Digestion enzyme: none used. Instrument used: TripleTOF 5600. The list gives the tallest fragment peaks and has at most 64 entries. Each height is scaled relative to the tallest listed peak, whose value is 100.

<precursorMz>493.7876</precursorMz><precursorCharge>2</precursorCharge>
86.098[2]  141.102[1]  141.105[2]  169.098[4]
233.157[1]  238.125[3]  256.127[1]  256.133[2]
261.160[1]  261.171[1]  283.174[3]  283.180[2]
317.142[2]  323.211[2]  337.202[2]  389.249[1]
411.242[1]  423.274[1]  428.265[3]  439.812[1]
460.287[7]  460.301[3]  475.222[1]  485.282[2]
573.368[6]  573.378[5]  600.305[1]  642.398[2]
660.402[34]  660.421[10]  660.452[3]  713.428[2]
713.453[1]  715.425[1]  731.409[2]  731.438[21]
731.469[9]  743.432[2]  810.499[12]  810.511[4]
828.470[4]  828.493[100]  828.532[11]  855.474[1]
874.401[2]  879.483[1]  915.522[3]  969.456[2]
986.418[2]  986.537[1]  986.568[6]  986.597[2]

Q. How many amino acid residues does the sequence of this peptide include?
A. 10 residues in total.

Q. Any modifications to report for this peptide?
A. No, nothing to report.

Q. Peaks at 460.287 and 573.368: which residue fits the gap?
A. Between the peaks lies a gap of 113.081, matching leucine or isoleucine (L/I), for which the residue mass is 113.084.

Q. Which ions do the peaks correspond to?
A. 389.249 y3, 460.287 y4, 573.368 y5, 660.402 y6, 731.438 y7, 828.493 y8, 915.522 y9, 256.127 b3, 855.474 b9, 642.398 y6-H2O, 713.428 y7-H2O, 141.102 internal PA-CO, 169.098 internal PA, 86.098 immonium L/I

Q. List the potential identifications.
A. ASPASLARTL
P(correct): 99%